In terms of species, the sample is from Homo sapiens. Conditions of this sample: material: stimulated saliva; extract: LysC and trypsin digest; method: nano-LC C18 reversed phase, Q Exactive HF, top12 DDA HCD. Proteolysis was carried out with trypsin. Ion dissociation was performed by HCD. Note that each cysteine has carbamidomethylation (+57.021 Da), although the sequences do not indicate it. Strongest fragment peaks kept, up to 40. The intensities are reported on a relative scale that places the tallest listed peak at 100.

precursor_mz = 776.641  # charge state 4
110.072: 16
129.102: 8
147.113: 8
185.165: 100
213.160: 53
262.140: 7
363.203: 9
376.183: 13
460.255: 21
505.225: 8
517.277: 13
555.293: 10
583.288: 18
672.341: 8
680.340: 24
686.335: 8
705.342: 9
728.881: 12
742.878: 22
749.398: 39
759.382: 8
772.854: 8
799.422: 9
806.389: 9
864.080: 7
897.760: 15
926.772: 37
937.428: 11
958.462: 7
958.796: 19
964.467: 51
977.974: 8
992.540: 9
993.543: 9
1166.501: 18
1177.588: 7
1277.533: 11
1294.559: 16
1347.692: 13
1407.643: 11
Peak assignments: 147.113 [y1]; 262.140 [y2]; 376.183 [y3]; 505.225 [y4]; 705.342 [y6]; 806.389 [y7]; 937.428 [y8]; 1166.501 [y10]; 1294.559 [y11]; 1407.643 [y12]; 772.854 [y13++]; 864.080 [y22+++]; 897.760 [y23+++]; 926.772 [y24+++]; 964.467 [y25+++]; 213.160 [b2]; 129.102 [y1-H2O]; 1277.533 [y11-NH3]; 185.165 [a2]; 110.072 [imm. H]
Best hit: LVLSTFSNIREELGHLQNDMTSLENDK [0.99]
Formula: C132H215N37O47S
Intensity explained: 60%
Backbone bonds with an ion: 15 of 26
Protein: Protein POF1B (POF1B, Q8WVV4)
Position in protein: 330-356
Organism: Homo sapiens
Precursor neutral mass: 3102.535 Da
Order not fixed by the main ion series: L1-V2, F6-G14, N18-D19, S22-L23